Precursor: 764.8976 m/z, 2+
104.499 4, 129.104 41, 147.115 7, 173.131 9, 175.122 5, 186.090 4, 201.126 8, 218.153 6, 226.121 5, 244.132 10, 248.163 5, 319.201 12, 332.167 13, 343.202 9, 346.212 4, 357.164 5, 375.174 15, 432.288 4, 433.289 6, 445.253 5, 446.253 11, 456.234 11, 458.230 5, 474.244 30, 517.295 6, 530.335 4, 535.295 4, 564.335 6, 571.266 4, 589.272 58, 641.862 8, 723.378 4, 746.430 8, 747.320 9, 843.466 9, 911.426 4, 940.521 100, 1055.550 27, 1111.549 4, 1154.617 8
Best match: MDKVDPPSEALQAK
Assignment confidence: very high
Mods: none | Formula: C65H109N17O23S | Calculated monoisotopic mass: 1527.7603 Da | Intensity explained: 74% | Bond coverage: 9 of 13 | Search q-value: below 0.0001 | Order not shown by the fragments: M1-D2, P7-E9, A10-L11
Explained peaks: 147.115 y1, 218.153 y2, 346.212 y3, 530.335 y5, 843.466 y8, 940.521 y9, 1055.550 y10, 1154.617 y11, 641.862 y12(2+), 375.174 b3, 474.244 b4, 589.272 b5, 129.104 y1-18, 201.126 y2-17, 357.164 b3-18, 456.234 b4-18, 571.266 b5-18, 244.132 internal DK, 343.202 internal DKV, 458.230 internal DKVD

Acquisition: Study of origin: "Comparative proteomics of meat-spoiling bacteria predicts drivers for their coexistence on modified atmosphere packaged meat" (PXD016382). Recorded for this sample: material: bacterial cells; medium: meat simulation medium; time: exponential growth phase. The proteins were cleaved with trypsin. Data were collected with HCD fragmentation on Q Exactive HF-X.